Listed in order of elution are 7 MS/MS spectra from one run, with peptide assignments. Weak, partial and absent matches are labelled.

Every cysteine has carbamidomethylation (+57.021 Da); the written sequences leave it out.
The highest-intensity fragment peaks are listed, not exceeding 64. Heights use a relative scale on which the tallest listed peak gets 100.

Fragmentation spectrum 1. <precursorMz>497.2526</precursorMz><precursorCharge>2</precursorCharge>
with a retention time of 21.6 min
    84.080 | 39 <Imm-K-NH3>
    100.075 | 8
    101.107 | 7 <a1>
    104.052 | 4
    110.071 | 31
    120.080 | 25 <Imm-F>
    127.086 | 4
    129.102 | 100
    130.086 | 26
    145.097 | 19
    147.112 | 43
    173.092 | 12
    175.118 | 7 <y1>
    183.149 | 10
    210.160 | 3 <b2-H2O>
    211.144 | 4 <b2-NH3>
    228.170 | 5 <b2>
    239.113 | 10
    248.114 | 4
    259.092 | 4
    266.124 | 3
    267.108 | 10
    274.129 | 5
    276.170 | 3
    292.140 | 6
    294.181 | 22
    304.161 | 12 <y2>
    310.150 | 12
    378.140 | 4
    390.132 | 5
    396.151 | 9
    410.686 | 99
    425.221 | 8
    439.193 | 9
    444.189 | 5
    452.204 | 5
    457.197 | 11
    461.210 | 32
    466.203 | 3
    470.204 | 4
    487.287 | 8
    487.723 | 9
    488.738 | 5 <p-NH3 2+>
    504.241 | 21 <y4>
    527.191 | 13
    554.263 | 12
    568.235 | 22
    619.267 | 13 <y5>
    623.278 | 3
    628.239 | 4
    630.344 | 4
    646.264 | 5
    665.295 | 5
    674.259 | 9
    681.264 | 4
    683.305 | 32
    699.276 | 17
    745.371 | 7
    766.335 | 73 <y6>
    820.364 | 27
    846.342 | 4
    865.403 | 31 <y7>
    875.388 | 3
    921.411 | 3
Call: KVFDAEER, very high, 99%
Precursor error: -2.1 ppm | Order not fixed by the main ion series: A5-E6
Probably co-isolated: ATHEEMFK/2 at m/z 496.73, with 147.112 -> y1 | 173.092 -> b2 | 294.181 -> y2 | 310.150 -> b3 | 425.221 -> y3 | 439.193 -> b4 | 554.263 -> y4 | 568.235 -> b5 | 683.305 -> y5 | 699.276 -> b6 | 820.364 -> y6 | 846.342 -> b7 | 921.411 -> y7

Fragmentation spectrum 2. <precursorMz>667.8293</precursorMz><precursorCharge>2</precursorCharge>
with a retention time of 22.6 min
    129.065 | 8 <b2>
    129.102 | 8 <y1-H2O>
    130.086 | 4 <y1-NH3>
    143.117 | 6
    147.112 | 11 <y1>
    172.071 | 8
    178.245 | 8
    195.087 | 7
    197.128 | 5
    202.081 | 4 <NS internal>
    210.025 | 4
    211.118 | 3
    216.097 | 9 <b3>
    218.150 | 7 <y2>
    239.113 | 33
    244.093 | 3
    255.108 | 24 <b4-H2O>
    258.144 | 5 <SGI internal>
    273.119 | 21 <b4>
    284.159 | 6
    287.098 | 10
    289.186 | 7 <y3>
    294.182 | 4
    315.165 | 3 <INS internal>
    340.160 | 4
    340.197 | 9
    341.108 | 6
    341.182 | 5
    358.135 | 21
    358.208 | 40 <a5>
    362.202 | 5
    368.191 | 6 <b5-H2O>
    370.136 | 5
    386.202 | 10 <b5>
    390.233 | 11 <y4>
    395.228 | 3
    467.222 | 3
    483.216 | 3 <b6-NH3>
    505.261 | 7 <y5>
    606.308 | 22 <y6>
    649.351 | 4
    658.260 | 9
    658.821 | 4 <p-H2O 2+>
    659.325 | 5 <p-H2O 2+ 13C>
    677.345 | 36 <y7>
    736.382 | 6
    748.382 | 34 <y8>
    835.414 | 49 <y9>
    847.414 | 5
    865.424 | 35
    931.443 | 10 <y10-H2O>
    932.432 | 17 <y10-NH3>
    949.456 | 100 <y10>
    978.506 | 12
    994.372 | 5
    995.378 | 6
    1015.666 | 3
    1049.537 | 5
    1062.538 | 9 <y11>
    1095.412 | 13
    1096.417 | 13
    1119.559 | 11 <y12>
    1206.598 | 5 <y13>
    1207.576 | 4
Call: GASGINSAATDTAAK, very high, 99%
Precursor error: -2.5 ppm | Order not fixed by the main ion series: G1-A2
Probably co-isolated: NGDAIESSTVSQK/2 at m/z 668.32, with 172.071 -> b2 | 287.098 -> b3 | 358.135 -> b4 | 362.202 -> y3 | 649.351 -> y6 | 736.382 -> y7 | 865.424 -> y8 | 978.506 -> y9 | 1049.537 -> y10

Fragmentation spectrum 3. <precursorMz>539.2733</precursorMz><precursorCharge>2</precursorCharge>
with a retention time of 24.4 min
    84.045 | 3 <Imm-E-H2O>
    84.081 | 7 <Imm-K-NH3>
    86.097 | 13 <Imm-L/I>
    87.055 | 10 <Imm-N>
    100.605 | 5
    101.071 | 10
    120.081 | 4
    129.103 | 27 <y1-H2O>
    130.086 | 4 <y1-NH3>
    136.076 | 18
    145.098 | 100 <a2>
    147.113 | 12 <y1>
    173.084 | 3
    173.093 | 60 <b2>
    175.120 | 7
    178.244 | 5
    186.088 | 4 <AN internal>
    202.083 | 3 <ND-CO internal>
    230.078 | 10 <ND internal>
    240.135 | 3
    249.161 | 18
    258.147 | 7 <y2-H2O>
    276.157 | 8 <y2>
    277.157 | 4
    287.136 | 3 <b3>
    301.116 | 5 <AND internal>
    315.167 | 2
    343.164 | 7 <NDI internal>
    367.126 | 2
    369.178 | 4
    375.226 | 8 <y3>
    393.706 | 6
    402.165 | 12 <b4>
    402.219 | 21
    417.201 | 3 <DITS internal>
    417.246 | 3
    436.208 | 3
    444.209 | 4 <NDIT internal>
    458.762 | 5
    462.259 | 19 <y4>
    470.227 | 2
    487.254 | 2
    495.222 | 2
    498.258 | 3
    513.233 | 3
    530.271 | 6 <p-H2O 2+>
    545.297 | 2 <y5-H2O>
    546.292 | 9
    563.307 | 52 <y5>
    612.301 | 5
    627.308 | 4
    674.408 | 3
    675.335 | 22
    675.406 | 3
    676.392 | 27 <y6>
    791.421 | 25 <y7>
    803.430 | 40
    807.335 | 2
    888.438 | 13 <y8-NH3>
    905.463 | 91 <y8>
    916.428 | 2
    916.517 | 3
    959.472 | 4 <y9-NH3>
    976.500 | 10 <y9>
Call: TANDITSVEK, very high, 99%
Precursor error: -2.7 ppm | Order not fixed by the main ion series: none

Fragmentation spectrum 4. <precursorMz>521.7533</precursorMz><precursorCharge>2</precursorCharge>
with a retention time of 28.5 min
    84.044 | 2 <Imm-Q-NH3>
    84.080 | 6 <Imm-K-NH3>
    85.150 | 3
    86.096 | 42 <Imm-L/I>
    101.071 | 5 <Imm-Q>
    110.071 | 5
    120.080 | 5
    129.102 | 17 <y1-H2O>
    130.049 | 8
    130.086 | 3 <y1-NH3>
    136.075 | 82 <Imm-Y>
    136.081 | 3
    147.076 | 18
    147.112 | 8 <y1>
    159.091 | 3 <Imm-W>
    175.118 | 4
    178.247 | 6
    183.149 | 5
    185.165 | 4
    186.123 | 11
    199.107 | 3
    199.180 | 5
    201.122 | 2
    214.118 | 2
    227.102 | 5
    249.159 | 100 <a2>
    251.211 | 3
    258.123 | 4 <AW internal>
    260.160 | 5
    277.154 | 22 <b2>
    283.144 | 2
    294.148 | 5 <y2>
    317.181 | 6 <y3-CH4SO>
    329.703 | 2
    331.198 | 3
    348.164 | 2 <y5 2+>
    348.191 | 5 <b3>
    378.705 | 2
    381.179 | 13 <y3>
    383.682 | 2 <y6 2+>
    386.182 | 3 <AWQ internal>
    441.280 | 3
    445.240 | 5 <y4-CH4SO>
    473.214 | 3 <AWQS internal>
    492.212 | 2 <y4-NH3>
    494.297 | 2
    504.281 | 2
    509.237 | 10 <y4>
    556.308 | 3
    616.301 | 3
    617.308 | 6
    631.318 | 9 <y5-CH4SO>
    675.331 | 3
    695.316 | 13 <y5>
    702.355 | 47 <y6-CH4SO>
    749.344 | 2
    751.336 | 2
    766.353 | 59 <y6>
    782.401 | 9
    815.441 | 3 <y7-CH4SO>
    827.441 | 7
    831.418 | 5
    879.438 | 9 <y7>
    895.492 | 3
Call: YIAWQSM[+15.9949]K, very high, 99%
Precursor error: -3.2 ppm | Order not fixed by the main ion series: none

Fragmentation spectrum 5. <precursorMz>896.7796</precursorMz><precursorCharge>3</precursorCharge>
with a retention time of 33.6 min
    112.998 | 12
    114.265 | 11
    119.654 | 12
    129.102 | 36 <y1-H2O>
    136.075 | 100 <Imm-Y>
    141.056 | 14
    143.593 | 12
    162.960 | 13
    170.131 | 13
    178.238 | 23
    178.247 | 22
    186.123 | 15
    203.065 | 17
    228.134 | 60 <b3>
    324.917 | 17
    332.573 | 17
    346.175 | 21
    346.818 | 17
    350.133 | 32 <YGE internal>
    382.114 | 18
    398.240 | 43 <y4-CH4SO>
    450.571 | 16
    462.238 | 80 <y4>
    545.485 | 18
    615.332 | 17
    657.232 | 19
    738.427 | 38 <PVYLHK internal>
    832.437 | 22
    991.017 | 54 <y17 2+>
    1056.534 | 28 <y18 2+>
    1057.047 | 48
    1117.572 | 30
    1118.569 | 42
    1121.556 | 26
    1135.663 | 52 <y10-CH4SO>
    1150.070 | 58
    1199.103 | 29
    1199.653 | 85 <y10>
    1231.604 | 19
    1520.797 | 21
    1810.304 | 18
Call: GGIYGEMGYVYNGKPVYLHKPM[+15.9949]AK, very low, 30%; alternatively GGLYGEMGYVYNGKPVYLHKPM[+15.9949]AK, very low, 30%
The I/L forms fit the peaks equally well.

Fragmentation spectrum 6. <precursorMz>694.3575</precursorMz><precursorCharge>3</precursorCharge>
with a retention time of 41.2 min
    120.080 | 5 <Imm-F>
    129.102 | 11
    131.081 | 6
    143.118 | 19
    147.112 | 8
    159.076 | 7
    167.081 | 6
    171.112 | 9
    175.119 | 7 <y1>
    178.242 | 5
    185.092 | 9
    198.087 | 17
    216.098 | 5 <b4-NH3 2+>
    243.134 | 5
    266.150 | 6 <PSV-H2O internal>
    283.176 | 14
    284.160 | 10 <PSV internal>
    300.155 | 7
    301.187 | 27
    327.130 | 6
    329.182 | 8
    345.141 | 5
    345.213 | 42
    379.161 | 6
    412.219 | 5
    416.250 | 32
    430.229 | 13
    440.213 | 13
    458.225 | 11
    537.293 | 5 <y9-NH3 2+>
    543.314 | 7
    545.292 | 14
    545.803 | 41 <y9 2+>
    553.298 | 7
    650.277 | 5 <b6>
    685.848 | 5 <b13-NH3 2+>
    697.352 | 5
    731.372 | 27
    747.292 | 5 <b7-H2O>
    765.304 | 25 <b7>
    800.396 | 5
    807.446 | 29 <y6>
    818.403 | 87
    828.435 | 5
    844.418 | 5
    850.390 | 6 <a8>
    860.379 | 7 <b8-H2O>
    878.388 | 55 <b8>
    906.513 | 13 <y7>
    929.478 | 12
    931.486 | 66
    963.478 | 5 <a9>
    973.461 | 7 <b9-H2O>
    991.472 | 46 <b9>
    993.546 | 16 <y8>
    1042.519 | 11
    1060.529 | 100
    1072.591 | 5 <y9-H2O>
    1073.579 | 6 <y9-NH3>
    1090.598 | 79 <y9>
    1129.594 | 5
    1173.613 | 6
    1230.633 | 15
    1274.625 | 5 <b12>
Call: KGDFSDDLLPSVINNYKR, high, 90%
Precursor error: -4.0 ppm | Order not fixed by the main ion series: K1-D6, I13-K17
Probably co-isolated: GTGIELSWEAPTK/2 at m/z 694.85, with 147.112 -> y1 | 159.076 -> b2 | 329.182 -> b4 | 345.213 -> y3 | 416.250 -> y4 | 458.225 -> b5 | 545.292 -> y5 | 731.372 -> y6 | 818.403 -> y7 | 844.418 -> b8 | 931.486 -> y8 | 1060.529 -> y9 | 1173.613 -> y10 | 1230.633 -> y11

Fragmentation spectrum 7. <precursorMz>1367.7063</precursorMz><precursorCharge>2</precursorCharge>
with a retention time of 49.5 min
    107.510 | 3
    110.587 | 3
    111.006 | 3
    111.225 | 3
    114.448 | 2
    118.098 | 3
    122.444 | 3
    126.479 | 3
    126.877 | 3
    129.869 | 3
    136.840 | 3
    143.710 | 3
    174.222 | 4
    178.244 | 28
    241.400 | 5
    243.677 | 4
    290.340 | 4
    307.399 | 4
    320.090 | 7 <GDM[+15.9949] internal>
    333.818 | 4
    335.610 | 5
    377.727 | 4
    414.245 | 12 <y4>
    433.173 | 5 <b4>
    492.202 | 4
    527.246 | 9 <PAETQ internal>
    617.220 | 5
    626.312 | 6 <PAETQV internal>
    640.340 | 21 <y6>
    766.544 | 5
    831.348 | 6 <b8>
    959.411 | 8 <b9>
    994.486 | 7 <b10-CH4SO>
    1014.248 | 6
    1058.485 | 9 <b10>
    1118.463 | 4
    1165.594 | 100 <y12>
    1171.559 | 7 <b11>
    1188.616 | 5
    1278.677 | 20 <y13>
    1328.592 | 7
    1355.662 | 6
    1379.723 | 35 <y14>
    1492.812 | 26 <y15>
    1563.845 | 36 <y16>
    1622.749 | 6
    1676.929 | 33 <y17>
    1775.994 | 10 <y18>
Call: IGDM[+15.9949]PAETQVLALTIPANTAAPEAPAR, high, 90%
Precursor error: -1.0 ppm | Order not fixed by the main ion series: I1-M4, P5-T8, P16-A21, P22-E23, A24-R27

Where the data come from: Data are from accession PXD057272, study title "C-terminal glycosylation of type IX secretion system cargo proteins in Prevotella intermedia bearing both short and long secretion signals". The biological source of the sample is Prevotella intermedia ATCC 25611 = DSM 20706. Recorded for this sample: strain: ATCC 25611; medium: brain-heart infusion and tryptic soy broth with hemin, vitamin K and cysteine; time: 24 h growth. The proteins had been digested by trypsin. Spectra from Orbitrap Fusion Lumos, fragmentation method HCD.